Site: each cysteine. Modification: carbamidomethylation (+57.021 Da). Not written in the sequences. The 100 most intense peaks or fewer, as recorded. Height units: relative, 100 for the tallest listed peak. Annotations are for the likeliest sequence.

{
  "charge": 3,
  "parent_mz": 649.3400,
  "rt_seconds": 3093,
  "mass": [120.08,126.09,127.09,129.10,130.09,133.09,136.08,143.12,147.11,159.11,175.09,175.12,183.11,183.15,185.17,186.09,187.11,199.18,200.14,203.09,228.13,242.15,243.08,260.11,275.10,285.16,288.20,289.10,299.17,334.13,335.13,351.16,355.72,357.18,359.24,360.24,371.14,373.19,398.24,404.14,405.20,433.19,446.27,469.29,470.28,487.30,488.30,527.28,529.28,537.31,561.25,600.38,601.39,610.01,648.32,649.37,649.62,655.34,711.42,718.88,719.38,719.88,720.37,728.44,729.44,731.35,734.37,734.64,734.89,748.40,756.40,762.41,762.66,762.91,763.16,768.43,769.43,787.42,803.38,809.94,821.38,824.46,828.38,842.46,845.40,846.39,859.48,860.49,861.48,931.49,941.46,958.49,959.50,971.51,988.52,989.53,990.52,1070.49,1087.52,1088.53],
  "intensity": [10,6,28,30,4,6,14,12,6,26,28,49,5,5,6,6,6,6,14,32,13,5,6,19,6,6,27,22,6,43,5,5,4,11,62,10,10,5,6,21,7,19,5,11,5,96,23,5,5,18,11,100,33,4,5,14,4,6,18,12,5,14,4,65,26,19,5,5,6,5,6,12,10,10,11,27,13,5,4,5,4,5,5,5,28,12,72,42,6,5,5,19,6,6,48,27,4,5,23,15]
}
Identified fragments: y1 175.12, y2 288.20, y3 359.24, y4 487.30, y5 600.38, y6 728.44, y7 859.48, y8 988.52, b2 203.09, b3 334.13, b4 433.19, b5 561.25, b6 731.35, b7 845.40, b8 958.49, b9 1087.52, y4-H2O 469.29, y4-NH3 470.28, y6-NH3 711.42, y7-NH3 842.46, y8-NH3 971.51, y12-H2O^2 748.40, b6-H2O^2 357.18, b7-NH3 828.38, b8-NH3 941.46, b9-NH3 1070.49, a2 175.09, a4 405.20, int(VQ-CO) 200.14, int(VQ) 228.13, int(QL) 242.15, int(MQ) 260.11, int(K(+42.01)N) 285.16, int(QK(+42.01)) 299.17, int(MQL) 373.19, int(VQK(+42.01)) 398.24, int(K(+42.01)NIE) 527.28, int(MVQK(+42.01)) 529.28, immonium K(ac)-NH3 126.09, immonium K(ac) 143.12, b3 isotope 335.13, y3 isotope 360.24, y4 isotope 488.30, y5 isotope 601.39, y6 isotope 729.44, y7 isotope 860.49, y7 2nd isotope 861.48, b8 isotope 959.50, y8 isotope 989.53, b9 isotope 1088.53
Suggested sequence: AMMVQK(+42.01)NIEMQLQAIR [99%]
PTMs: acetylation on K6; Calculated mass: 1944.9947 Da; Mass error: +1.8 ppm; Bond coverage: 14 of 15; Organism: Homo sapiens; Measured neutral mass: 1944.998 Da; Residues whose order the peaks leave open: A1-M2

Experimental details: The origin of the sample is Homo sapiens. Proteins were digested with trypsin. MS2 fragmentation method: HCD.